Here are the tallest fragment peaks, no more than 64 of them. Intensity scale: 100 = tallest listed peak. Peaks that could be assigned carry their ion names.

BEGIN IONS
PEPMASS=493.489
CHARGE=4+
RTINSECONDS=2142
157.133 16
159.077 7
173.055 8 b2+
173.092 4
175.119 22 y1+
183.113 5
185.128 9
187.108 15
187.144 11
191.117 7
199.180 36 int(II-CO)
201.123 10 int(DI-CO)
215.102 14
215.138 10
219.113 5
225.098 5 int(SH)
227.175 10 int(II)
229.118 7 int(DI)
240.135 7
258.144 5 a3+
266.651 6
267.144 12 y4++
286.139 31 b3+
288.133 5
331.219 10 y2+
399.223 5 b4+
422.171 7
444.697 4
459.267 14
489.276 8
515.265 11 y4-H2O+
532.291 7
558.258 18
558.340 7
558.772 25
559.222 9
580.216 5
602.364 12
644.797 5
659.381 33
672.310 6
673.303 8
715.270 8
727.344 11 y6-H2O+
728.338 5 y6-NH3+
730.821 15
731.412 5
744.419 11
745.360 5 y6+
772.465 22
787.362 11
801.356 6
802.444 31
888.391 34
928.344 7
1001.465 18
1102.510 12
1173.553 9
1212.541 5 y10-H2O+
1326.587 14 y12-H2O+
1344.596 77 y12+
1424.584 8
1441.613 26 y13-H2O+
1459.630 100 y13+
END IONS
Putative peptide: GDIIIDGGNSHFPDSN[+0.9840]RR
Confidence in the match: 0.80
Could also be: GDIIIDGGN[+0.9840]SHFPDSNRR, probability 0.05; something unlisted, probability 0.15
The site of the modification is ambiguous.
From protein: 6-phosphogluconate dehydrogenase, decarboxylating (SMACR_02832, A0A8S9A005)
Protein positions: 97-114
Protein's organism: Sordaria macrospora
Precursor neutral mass: 1969.927 Da

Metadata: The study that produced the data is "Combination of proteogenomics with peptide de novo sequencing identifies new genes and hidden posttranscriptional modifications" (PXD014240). Origin (species): Sordaria macrospora. Recorded for this sample: strain: R19027 (wild type); genotype: wild type; genome: PRJNA391581; material: mycelium; time: 7 days; medium: BMM liquid medium; method: trypsin digestion, pH 8. Enzyme used for proteolysis: trypsin.